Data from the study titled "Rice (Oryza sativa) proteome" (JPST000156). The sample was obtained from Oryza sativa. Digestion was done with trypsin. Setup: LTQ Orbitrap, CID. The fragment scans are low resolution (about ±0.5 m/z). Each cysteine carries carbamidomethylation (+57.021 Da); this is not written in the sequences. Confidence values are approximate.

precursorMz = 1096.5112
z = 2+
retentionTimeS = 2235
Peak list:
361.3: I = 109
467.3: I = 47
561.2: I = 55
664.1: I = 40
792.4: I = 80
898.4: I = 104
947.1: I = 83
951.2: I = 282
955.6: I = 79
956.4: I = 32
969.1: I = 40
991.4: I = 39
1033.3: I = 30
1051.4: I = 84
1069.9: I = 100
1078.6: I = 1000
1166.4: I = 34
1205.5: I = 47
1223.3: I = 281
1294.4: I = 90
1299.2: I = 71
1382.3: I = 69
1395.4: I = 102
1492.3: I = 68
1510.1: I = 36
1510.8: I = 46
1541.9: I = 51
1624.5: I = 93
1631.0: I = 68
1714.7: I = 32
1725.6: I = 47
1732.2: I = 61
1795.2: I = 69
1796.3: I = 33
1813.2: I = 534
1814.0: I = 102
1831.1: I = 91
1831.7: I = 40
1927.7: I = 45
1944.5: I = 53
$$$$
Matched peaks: 361.3 y3, 467.3 b5, 561.2 y5, 664.1 b7-H2O, 792.4 y7, 898.4 b9, 947.1 y19-H2O++, 951.2 b10-H2O, 955.6 y19++, 969.1 b10, 991.4 y20++, 1033.3 y10-H2O, 1051.4 y10, 1166.4 y11, 1205.5 y12-H2O, 1223.3 y12, 1294.4 y13, 1299.2 b14, 1382.3 b15-H2O, 1395.4 y14, 1492.3 y15-H2O, 1624.5 y16, 1725.6 y17, 1831.7 b19, 1927.7 b20-NH3, 1944.5 b20
Peptide: (pyro)-QVANATNDTAGDGTTCATVLTK (99%)
Modified residues: cyclisation to pyroglutamate on the N-terminus; Molecular formula: C88H146N26O37S; Calculated mass: 2191.0063 Da; Error: +0.7 ppm; Matched intensity: 48%; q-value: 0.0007; Neutral mass: 2191.008 Da; Order not fixed by the main ion series: Q1-V2, N4-A5, N7-D8, G13-T14, C16-A17, T18-V19, T21-K22